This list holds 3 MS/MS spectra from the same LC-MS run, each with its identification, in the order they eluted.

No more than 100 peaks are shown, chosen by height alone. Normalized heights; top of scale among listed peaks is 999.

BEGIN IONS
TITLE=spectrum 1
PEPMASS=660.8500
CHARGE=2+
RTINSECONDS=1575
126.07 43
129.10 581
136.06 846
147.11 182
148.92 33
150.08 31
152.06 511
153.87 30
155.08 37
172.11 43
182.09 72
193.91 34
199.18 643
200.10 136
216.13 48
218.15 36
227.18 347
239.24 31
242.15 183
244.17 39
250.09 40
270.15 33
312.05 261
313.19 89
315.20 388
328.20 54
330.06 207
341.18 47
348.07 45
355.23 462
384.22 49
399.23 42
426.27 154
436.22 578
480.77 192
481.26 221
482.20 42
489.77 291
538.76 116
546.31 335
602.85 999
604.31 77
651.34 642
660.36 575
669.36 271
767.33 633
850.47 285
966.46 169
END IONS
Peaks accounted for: 147.11 -> y1, 218.15 -> y2, 315.20 -> y3, 482.20 -> y4, 767.33 -> y7, 966.46 -> y9, 604.31 -> y11(2+), 227.18 -> b2, 355.23 -> b3, 426.27 -> b4, 129.10 -> y1-H2O, 384.22 -> y4-H3PO4, 669.36 -> y7-H3PO4, 399.23 -> y8-H3PO4(2+), 538.76 -> y10-H2O(2+), 199.18 -> a2, 313.19 -> int(LQA), 328.20 -> int(QAK)
Peptide: ILQAKPTSS[Phospho]PAK (confidence 95%)
Modifications: phosphorylation on S9 | Theoretical neutral mass: 1319.6850 Da | Source protein: Treacle protein (TCOF1, Q13428) | Measured neutral mass: 1319.685 Da | Cleavage: one end was not made by the enzyme

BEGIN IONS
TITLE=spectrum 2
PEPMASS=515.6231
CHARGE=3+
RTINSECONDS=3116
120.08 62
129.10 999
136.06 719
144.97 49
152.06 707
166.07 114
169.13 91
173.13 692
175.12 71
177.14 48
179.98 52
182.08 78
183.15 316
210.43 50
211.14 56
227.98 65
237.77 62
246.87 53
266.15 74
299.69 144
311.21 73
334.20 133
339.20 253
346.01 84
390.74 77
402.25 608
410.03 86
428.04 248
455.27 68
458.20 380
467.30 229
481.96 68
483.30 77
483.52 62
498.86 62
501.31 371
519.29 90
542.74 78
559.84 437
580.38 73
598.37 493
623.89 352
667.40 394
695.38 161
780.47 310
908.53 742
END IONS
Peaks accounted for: 175.12 -> y1, 402.25 -> y3, 501.31 -> y4, 598.37 -> y5, 299.69 -> y5(2+), 334.20 -> y6-H3PO4(2+), 780.47 -> y7-H3PO4, 390.74 -> y7-H3PO4(2+), 908.53 -> y9-H3PO4, 559.84 -> y11-H3PO4(2+), 623.89 -> y12-H3PO4(2+), 311.21 -> b3-H2O, 173.13 -> a2, 183.15 -> int(PL-CO), 211.14 -> int(PL), 339.20 -> int(PLGA)
Peptide: SIKPLGAIS[Phospho]PVLNR (confidence 99%)
Modifications: phosphorylation on S9 | Theoretical neutral mass: 1543.8487 Da | Source protein: PDZ domain-containing protein 8 (PDZD8, Q8NEN9) | Measured neutral mass: 1543.847 Da | Cleavage: one end was not made by the enzyme

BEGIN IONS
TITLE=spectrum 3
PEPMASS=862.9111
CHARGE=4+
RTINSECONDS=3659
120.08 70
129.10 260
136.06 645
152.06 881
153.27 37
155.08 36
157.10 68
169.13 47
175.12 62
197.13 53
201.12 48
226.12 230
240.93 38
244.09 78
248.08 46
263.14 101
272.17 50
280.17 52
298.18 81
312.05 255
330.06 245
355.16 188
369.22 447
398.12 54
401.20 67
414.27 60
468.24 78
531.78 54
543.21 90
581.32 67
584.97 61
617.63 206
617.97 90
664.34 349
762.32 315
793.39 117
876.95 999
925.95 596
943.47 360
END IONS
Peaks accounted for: 175.12 -> y1, 272.17 -> y2, 369.22 -> y3, 762.32 -> y6, 925.95 -> y16(2+), 617.63 -> y16(3+), 157.10 -> b2, 943.47 -> b9, 664.34 -> y6-H3PO4, 401.20 -> y7-H3PO4(2+), 876.95 -> y16-H3PO4(2+), 226.12 -> b3-H2O, 129.10 -> a2, 201.12 -> int(LS), 244.09 -> int(EN), 355.16 -> int(PQE), 468.24 -> int(IPQE), 543.21 -> int(PDSEN), 617.97 -> y16(3+) isotope
Peptide: GVSALEKEEPDSENIPQELLSNLGHPES[Phospho]PPR (confidence 90%)
Modifications: phosphorylation on S28 | Theoretical neutral mass: 3447.6195 Da | Source protein: S-phase kinase-associated protein 2 (SKP2, Q13309) | Measured neutral mass: 3447.615 Da | Cleavage: one end was not made by the enzyme

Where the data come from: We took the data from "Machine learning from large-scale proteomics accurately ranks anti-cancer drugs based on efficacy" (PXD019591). In terms of species, the sample is from Homo sapiens. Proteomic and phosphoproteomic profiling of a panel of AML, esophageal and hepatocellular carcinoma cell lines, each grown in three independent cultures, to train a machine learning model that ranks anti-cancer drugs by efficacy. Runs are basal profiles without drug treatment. The sample: material: cancer cell line. Digestion was done with trypsin. Acquisition was done on Q Exactive Plus.